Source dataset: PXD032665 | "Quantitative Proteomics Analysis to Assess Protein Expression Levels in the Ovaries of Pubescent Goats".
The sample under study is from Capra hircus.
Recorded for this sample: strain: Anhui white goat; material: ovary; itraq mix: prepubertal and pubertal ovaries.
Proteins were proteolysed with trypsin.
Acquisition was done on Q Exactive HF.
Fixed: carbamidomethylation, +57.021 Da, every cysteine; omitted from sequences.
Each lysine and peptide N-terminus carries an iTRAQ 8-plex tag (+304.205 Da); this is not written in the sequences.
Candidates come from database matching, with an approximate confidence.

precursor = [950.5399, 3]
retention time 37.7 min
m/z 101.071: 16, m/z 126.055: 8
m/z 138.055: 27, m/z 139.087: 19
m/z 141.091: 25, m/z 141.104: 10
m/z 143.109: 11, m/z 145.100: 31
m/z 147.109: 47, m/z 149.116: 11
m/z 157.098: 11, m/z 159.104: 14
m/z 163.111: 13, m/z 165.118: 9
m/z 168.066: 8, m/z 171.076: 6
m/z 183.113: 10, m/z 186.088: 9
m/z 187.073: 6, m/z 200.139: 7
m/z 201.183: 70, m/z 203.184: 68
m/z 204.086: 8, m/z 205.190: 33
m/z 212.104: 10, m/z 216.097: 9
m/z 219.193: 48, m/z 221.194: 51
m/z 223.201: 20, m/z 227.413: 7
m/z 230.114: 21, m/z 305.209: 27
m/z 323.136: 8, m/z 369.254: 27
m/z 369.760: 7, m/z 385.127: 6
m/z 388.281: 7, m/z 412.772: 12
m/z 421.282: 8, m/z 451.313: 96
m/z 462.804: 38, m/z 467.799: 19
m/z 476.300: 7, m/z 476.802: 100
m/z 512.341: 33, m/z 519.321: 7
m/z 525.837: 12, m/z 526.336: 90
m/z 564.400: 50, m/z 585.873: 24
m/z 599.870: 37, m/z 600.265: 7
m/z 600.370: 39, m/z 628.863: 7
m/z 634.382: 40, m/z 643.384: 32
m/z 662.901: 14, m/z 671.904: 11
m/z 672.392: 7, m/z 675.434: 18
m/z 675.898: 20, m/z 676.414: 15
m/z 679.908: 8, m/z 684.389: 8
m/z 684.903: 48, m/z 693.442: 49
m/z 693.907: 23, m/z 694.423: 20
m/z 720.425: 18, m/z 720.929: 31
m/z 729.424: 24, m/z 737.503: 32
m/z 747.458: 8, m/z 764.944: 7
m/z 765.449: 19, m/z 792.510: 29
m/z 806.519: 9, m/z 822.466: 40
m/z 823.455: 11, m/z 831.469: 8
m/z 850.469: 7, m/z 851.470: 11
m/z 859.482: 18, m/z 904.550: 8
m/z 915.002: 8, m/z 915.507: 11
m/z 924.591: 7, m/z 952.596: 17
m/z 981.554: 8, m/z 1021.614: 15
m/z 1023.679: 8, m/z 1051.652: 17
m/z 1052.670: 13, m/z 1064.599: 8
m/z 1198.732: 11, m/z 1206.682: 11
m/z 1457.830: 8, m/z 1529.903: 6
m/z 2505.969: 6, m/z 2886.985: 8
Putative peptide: KSQVFSTAADGQTQVEIK
Confidence in the match: 0.99
Mods: only the fixed ones
Theoretical neutral mass: 2848.6063 Da
Error: -2.9 ppm
Share of listed intensity explained: 52%
Bond coverage: 15 of 17
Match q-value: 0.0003
Neutral mass: 2848.598 Da
Residues whose order the peaks leave open: G11-Q12, T13-Q14
What each peak is:
101.071 imm Q
186.088 internal GQ
216.097 internal SQ
230.114 internal QT
305.209 tag ion
369.254 b1++
412.772 b2++
451.313 y1
467.799 b3-H2O++
476.802 b3++
526.336 b4++
564.400 y2
599.870 b5++
600.370 b5++ isotope
634.382 b6-H2O++
643.384 b6++
675.434 y3-H2O
676.414 y3-NH3
684.903 b7-H2O++
693.442 y3
693.907 b7++
720.425 b8-H2O++
720.929 b8-H2O++ isotope
729.424 b8++
737.503 b1
764.944 b9++
792.510 y4
806.519 b2-H2O
822.466 b10++
915.002 b12++
915.507 b12++ isotope
924.591 a3
952.596 b3
1021.614 y6
1051.652 b4
1198.732 b5
1206.682 y8
1457.830 b8